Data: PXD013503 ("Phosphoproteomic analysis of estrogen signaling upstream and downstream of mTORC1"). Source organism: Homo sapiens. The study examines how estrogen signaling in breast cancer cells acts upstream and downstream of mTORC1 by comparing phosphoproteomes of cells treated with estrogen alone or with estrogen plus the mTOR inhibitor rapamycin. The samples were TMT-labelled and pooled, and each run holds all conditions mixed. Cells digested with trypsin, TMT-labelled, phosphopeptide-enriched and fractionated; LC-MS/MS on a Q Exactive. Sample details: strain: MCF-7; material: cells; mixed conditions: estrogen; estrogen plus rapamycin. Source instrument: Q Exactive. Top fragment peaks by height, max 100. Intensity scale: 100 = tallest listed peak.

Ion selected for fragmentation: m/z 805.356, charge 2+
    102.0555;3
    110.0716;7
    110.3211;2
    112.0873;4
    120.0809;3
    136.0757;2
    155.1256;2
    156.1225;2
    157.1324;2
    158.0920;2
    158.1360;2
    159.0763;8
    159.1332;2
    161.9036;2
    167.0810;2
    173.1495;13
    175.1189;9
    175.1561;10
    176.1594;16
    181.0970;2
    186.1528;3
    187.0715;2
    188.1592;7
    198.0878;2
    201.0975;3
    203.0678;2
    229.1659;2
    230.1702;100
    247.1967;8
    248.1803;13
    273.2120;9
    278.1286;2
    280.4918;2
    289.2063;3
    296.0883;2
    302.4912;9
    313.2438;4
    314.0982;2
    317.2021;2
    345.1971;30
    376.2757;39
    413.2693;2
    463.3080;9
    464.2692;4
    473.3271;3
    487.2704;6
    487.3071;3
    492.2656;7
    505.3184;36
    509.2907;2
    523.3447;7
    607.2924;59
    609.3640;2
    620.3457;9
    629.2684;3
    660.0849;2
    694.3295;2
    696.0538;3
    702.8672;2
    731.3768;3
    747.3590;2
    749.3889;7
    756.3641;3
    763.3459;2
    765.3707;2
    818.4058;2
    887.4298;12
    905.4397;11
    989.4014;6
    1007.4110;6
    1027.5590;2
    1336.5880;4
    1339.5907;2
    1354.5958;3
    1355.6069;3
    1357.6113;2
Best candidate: [+229.1629]-DFDSS[+79.9663]EDEK[+229.1629]
Confidence: 95%
Other candidates: [+229.1629]-DFDS[+79.9663]SEDEK[+229.1629] (confidence 5%)
Modified residues: a TMT 6/10/11-plex tag on the N-terminus, phosphorylation on S5 and a TMT 6/10/11-plex tag on K9
Chemical formula: C59[13C]8H103N12[15N]2O29P
Calculated mass: 1608.6962 Da
Taxon: Homo sapiens
Measured neutral mass: 1608.697 Da
Order taken from the database: none
Annotation under the best match:
102.0555 → imm E
120.0809 → imm F
230.1702 → tag ion
317.2021 → a1
345.1971 → b1
376.2757 → y1
464.2692 → a2
487.3071 → y2-18
492.2656 → b2
505.3184 → y2
607.2924 → b3
620.3457 → y3
694.3295 → b4
731.3768 → y4-18
749.3889 → y4
756.3641 → precursor-98^2
763.3459 → b5-98
818.4058 → y5-98
905.4397 → y6-98
1007.4110 → b7-98